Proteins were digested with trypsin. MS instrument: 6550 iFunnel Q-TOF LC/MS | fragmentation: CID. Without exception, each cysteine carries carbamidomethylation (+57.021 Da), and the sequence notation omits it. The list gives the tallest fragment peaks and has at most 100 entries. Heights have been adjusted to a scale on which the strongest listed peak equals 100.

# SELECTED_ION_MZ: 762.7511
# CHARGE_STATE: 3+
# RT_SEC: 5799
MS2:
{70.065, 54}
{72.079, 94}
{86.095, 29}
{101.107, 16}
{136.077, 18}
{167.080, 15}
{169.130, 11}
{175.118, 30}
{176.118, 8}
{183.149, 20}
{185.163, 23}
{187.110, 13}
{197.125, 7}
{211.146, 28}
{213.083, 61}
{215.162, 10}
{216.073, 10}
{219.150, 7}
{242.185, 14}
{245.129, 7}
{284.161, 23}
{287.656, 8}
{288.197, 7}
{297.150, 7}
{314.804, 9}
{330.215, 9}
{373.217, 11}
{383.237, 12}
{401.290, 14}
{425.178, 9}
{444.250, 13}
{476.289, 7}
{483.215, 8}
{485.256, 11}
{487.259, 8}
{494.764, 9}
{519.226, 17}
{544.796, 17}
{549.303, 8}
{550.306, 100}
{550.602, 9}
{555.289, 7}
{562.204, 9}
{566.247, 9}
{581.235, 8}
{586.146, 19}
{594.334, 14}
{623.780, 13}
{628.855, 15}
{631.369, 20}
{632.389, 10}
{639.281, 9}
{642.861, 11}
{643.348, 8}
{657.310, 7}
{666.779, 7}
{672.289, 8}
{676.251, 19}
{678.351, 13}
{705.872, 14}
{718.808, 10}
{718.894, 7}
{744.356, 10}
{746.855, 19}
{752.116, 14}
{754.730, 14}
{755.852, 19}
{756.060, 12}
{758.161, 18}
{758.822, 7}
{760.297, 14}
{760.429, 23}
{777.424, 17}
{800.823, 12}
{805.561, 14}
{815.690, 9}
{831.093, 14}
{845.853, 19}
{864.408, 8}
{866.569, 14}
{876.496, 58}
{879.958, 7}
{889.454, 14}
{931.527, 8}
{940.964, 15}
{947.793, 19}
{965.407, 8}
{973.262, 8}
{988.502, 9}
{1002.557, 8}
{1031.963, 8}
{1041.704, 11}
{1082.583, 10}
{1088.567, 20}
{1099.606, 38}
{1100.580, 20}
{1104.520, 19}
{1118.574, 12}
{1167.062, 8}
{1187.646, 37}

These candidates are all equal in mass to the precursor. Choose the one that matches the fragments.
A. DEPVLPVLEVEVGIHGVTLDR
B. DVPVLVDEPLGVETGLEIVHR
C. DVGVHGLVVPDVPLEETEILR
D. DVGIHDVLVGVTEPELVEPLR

C = DVGVHGLVVPDVPLEETEILR.

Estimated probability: 99%
Fragment assignments:
175.118 → y1
288.197 → y2
401.290 → y3
631.369 → y5
760.429 → y6
889.454 → y7
1002.557 → y8
1099.606 → y9
550.306 → y9++
705.872 → y12++
678.351 → b7
777.424 → b8
876.496 → b9
1088.567 → b11
544.796 → b11++
1187.646 → b12
594.334 → b12++
642.861 → b13++
1082.583 → y9-NH3
187.110 → a2
183.149 → int. PL-CO
211.146 → int. PL
70.065 → imm(P)
72.079 → imm(V)
86.095 → imm(L/I)